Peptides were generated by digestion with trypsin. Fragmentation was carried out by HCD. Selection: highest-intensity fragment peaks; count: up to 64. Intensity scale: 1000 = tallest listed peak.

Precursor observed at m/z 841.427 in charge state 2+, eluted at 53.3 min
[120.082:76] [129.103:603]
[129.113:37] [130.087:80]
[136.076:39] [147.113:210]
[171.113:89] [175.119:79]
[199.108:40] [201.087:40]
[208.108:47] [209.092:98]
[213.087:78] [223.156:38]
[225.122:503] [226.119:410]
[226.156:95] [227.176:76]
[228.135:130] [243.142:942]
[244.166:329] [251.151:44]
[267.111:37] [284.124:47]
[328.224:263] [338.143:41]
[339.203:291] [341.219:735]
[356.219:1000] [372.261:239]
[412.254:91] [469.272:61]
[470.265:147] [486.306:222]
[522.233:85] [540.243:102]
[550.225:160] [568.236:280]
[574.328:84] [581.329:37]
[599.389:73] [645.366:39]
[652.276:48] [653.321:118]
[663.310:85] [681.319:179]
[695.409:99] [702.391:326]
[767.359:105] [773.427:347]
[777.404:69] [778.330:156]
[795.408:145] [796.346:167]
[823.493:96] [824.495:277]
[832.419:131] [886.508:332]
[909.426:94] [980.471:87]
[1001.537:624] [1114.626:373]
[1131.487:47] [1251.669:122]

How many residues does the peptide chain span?
It contains 16 residues.

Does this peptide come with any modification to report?
No modification to report.

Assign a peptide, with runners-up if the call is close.
* ETAEHLDLAGASSRPK - 0.99

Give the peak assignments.
1001.537 is y10, 129.103 is y1-H2O, 1114.626 is y11, 773.427 is y8, 886.508 is y9, 244.166 is y2, 702.391 is y7, 568.236 is b5, 147.113 is y1, 681.319 is b6, 796.346 is b7, 550.225 is b5-H2O, 778.330 is b7-H2O, 470.265 is y4-NH3, 832.419 is p-H2O++, 1251.669 is y12, 653.321 is a6, 540.243 is a5, 226.156 is y2-H2O, 909.426 is b8, 980.471 is b9, 663.310 is b6-H2O, 574.328 is y5, 130.087 is y1-NH3, 213.087 is b2-H2O, 284.124 is b3-H2O, 338.143 is int. AEH, 645.366 is y6, 129.113 is imm(R)

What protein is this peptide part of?
Liprin-beta-1 (PPFIBP1, Q86W92), residues 550 to 565.

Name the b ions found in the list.
b5, b6, b7, b8 and b9.

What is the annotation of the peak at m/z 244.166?
m/z 244.166 corresponds to y2, i.e. the last 2 residues (PK), charge 1+.